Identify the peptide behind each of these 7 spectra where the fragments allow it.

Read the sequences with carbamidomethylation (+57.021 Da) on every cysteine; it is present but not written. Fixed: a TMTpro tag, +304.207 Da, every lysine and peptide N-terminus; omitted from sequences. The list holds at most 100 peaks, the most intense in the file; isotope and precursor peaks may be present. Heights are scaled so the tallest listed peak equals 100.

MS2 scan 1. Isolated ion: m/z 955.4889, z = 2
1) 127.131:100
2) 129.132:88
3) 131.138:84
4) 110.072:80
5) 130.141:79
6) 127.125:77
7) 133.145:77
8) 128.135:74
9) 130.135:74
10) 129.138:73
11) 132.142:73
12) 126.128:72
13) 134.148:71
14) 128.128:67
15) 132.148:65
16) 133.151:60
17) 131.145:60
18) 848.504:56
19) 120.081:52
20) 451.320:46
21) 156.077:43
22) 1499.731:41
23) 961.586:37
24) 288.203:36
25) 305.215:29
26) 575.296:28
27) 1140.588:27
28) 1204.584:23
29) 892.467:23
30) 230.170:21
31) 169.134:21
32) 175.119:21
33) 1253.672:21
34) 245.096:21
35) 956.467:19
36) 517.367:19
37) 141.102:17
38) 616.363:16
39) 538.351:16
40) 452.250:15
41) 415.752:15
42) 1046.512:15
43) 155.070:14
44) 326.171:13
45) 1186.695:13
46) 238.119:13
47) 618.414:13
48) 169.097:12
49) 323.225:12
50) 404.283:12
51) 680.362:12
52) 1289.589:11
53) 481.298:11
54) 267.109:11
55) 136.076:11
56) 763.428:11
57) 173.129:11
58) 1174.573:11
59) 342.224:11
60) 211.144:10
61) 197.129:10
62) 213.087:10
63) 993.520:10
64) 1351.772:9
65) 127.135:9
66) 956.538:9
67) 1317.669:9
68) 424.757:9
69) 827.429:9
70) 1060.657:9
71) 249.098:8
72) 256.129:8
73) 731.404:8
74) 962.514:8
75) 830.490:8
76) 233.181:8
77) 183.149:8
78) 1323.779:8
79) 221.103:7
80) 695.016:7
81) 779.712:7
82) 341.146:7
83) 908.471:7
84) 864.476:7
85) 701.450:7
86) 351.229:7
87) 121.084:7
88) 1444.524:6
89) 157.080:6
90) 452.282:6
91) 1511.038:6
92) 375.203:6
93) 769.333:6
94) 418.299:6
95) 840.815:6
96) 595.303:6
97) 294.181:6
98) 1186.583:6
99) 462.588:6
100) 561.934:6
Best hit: unidentified

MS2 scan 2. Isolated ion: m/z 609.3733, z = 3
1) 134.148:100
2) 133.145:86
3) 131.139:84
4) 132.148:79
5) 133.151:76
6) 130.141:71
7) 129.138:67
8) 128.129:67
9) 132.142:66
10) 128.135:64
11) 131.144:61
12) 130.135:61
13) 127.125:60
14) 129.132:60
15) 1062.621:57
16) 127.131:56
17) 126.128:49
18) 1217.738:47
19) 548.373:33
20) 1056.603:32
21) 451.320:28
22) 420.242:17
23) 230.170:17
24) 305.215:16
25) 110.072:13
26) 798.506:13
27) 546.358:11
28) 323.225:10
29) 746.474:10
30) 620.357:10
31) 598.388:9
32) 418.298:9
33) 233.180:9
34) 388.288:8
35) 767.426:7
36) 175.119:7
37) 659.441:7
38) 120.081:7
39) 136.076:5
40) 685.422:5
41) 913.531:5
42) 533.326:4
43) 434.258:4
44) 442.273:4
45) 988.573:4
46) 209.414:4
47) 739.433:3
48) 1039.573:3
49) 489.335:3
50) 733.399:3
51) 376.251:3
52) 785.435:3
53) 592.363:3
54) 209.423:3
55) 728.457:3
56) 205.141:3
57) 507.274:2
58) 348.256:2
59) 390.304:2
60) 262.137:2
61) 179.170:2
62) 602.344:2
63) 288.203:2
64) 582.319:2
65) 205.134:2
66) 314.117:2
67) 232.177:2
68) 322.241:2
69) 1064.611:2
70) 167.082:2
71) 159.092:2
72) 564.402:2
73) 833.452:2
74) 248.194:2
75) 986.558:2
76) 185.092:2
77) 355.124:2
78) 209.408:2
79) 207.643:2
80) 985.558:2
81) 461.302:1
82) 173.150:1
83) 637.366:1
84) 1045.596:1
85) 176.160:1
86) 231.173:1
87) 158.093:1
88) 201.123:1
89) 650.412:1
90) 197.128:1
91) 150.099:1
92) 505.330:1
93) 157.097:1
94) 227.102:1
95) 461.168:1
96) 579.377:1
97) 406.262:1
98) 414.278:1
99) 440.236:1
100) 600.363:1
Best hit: no reliable match

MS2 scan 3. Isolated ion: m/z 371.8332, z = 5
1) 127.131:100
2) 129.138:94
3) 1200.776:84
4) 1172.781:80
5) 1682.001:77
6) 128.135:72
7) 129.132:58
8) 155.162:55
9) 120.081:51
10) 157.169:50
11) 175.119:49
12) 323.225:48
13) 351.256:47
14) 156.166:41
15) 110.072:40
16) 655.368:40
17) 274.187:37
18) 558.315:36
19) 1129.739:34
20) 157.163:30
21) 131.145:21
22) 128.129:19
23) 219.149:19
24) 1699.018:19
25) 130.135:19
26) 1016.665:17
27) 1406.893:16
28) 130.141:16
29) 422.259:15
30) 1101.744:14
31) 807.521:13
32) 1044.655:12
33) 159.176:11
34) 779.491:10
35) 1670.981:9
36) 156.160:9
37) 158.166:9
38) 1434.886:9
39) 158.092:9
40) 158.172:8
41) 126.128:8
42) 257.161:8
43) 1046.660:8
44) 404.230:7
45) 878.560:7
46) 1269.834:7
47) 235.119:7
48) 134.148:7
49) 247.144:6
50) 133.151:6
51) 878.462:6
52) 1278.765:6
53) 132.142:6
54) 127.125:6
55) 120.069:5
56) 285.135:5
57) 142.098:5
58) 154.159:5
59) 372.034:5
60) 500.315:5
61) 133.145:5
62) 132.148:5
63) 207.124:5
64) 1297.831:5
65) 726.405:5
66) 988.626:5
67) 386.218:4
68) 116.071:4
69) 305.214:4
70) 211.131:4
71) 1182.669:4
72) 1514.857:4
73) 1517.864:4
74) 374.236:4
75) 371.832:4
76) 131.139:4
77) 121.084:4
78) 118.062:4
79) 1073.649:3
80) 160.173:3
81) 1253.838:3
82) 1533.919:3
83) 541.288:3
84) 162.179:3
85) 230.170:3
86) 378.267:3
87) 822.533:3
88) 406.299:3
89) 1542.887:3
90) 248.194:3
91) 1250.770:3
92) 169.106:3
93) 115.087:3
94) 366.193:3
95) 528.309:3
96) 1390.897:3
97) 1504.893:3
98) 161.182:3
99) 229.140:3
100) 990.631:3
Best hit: none found

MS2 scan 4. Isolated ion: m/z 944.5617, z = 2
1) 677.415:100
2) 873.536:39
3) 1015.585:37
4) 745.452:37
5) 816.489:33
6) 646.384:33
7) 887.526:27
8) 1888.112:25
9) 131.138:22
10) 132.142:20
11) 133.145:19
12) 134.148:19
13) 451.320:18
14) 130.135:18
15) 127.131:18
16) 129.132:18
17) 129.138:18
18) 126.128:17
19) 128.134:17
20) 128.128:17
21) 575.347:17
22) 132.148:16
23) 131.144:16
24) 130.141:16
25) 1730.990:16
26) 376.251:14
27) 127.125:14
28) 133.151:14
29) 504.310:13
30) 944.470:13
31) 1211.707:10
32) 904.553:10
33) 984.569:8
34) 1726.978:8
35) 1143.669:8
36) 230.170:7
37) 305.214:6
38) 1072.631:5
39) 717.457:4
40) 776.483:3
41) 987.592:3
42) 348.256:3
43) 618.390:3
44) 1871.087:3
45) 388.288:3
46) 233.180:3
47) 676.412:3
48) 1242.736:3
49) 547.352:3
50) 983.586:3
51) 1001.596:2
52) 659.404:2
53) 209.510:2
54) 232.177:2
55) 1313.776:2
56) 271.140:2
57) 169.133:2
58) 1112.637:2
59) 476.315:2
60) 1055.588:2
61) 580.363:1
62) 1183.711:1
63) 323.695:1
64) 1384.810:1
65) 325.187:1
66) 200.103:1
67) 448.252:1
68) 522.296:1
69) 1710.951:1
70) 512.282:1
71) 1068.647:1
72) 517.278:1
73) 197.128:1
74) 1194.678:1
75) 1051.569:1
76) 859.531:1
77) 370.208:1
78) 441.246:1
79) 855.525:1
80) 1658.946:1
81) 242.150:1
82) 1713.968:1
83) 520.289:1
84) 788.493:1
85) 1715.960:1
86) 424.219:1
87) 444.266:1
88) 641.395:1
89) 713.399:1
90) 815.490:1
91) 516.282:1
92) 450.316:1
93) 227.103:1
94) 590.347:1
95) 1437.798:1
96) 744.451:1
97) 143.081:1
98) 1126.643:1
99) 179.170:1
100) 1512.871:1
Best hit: CVPLLQPVPEK (confidence 0.85)
Modified residues: only the fixed ones | Share of listed intensity explained: 67% | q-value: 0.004 | Order not shown by the fragments: C1-L5
Annotation: 126.128 tag reporter; 127.125 tag reporter; 127.131 tag reporter; 128.128 tag reporter; 128.134 tag reporter; 129.132 tag reporter; 129.138 tag reporter; 130.135 tag reporter; 130.141 tag reporter; 131.138 tag reporter; 131.144 tag reporter; 132.142 tag reporter; 132.148 tag reporter; 133.145 tag reporter; 133.151 tag reporter; 134.148 tag reporter; 169.133 int. VP-CO; 197.128 int. VP; 227.103 int. PE; 242.150 int. LQ; 305.214 cleaved tag; 325.187 int. QPV; 451.320 y1; 580.363 y2; 659.404 y3-H2O; 677.415 y3; 776.483 y4; 855.525 y5-H2O; 873.536 y5; 887.526 b5; 983.586 y6-H2O; 984.569 y6-NH3; 987.592 a6; 1001.596 y6; 1015.585 b6; 1112.637 b7; 1183.711 a8; 1194.678 b8-NH3; 1211.707 b8; 1437.798 b10; 1888.112 p

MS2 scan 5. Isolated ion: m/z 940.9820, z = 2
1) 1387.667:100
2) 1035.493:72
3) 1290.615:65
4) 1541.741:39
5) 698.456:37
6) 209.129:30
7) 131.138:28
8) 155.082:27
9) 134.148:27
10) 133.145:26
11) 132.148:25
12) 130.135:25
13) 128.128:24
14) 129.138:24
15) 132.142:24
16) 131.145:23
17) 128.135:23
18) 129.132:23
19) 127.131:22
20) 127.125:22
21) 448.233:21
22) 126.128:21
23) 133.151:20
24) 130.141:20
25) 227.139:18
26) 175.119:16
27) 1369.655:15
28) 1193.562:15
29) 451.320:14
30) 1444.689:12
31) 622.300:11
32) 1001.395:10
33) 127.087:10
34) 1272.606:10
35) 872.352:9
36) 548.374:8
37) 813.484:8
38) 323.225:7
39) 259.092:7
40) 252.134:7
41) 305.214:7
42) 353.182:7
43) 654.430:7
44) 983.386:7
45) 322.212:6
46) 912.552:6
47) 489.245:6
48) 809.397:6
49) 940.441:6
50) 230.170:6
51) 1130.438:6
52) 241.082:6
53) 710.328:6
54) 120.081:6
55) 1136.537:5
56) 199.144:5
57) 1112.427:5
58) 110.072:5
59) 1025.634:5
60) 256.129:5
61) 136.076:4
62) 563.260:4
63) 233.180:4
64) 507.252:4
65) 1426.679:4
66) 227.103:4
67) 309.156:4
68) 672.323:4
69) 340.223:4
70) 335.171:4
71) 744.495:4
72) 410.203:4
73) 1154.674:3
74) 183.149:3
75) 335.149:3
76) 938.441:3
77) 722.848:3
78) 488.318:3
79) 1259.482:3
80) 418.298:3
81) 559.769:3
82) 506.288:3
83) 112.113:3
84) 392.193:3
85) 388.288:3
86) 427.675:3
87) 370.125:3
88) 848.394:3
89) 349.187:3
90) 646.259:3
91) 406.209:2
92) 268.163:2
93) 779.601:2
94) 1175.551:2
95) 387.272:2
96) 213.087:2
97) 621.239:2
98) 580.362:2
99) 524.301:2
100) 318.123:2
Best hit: unknown

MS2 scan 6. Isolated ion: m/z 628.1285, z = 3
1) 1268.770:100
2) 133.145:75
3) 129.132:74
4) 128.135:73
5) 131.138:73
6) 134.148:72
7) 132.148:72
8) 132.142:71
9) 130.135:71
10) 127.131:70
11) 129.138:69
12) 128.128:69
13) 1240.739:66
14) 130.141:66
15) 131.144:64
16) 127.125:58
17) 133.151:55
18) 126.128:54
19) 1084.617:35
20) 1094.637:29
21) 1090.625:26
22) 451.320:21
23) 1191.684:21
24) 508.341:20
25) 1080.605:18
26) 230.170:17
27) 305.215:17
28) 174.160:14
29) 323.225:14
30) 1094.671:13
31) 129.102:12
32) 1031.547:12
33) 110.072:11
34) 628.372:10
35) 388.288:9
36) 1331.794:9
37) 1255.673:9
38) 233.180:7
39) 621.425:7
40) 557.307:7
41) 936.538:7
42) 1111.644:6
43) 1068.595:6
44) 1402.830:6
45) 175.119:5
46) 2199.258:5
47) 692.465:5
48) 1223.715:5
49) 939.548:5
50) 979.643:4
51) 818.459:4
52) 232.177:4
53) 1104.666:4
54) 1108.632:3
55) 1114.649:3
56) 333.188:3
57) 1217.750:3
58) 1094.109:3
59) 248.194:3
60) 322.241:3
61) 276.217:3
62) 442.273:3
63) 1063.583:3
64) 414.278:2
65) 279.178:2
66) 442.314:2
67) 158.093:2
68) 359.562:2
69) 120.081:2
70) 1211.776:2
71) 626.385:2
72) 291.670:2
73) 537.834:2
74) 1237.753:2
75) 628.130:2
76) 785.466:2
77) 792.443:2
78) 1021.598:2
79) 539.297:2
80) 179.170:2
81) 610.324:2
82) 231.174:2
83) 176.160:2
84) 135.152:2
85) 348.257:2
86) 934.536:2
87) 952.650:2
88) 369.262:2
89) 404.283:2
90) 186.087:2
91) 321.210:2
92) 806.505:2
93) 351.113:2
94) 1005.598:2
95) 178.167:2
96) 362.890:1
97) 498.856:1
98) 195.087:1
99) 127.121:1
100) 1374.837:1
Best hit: unassigned

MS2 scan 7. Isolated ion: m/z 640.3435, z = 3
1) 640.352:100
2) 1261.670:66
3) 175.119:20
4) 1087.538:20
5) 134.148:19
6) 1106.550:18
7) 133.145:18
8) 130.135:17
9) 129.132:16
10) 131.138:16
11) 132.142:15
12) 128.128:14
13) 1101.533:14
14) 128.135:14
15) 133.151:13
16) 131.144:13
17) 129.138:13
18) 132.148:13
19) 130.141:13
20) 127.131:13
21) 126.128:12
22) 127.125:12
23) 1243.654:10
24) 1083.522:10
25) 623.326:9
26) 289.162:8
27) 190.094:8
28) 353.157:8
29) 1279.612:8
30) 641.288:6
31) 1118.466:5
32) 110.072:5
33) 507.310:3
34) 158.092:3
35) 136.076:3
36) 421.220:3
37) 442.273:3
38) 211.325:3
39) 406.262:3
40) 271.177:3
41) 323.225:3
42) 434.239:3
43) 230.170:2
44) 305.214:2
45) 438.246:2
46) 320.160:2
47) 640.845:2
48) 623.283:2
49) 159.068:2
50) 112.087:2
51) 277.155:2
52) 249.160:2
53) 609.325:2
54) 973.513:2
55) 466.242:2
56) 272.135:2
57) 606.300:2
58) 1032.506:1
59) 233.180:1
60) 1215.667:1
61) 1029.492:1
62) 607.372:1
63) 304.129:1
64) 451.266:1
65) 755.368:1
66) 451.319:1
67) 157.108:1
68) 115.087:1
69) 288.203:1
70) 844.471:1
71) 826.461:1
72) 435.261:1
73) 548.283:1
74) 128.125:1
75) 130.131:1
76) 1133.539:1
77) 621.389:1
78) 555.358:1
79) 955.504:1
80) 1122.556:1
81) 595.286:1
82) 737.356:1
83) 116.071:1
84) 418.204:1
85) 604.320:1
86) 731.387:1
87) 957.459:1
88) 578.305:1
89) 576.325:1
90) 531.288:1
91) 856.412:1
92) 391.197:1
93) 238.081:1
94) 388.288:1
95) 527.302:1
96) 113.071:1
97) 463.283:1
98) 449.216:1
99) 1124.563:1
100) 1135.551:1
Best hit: unassigned

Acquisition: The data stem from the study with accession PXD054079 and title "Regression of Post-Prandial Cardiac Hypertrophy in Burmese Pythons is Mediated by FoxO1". The sample was obtained from Python bivittatus. The proteins were cleaved with trypsin. Measurements were performed with Q Exactive HF-X as the instrument. Note that fragments of known charge are reported as if singly charged.